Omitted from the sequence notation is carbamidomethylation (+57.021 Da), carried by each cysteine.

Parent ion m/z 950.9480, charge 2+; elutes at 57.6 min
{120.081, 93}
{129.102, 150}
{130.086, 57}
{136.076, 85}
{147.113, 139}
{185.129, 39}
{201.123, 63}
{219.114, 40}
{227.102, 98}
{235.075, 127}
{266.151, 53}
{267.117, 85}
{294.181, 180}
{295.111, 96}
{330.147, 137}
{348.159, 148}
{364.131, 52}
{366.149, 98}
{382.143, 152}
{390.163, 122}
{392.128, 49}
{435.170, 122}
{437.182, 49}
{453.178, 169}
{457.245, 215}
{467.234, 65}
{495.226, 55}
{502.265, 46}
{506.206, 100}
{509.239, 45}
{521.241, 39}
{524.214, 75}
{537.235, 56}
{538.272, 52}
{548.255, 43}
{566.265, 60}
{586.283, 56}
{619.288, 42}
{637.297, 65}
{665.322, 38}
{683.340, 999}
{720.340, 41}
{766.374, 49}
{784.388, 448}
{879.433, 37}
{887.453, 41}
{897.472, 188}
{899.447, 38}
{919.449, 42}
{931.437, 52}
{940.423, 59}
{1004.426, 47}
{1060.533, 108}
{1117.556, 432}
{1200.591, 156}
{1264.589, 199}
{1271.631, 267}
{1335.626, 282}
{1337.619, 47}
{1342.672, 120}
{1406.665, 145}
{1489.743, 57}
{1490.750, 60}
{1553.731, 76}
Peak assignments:
- immonium F, 120.08
- y1-H2O, 129.10
- y1-NH3, 130.09
- immonium Y, 136.08
- y1, 147.11
- b2, 201.12
- internal FA, 219.11
- internal PE, 227.10
- internal SM[Oxidation], 235.08
- internal M[Oxidation]F-CO, 267.12
- y2, 294.18
- internal M[Oxidation]F, 295.11
- b3-H2O, 330.15
- b3, 348.16
- internal SM[Oxidation]F-H2O, 364.13
- internal M[Oxidation]FA, 366.15
- internal SM[Oxidation]F, 382.14
- internal PEY, 390.16
- internal M[Oxidation]FAA, 437.18
- internal SM[Oxidation]FA, 453.18
- y3, 457.25
- a4, 467.23
- b4, 495.23
- b5-CH4SO, 502.27
- internal PEYF, 537.24
- a5, 538.27
- b5-H2O, 548.26
- b5, 566.27
- y4, 586.28
- b6-H2O, 619.29
- b6, 637.30
- y5-H2O, 665.32
- y5, 683.34
- b7-CH4SO, 720.34
- y6-H2O, 766.37
- y6, 784.39
- y7, 897.47
- b9-CH4SO, 940.42
- b9, 1004.43
- y8, 1060.53
- y9, 1117.56
- y10-CH4SO, 1200.59
- y10, 1264.59
- y11-CH4SO, 1271.63
- y11, 1335.63
- y12-CH4SO, 1342.67
- y12, 1406.67
- y13-CH4SO, 1489.74
- y13-CH4SO M+1, 1490.75
- y13, 1553.73
Match: ISM[Oxidation]FAAM[Oxidation]GYITPEYFK (0.99)
Modifications: oxidation on M3 and oxidation on M7
Elemental formula: C89H129N17O25S2
Precursor mass error: +1.4 ppm
Share of listed intensity explained: 90%
Bonds covered: 14 of 15
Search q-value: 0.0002
Observed mass: 1899.881 Da

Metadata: The digesting enzyme was trypsin. Fragmented using HCD.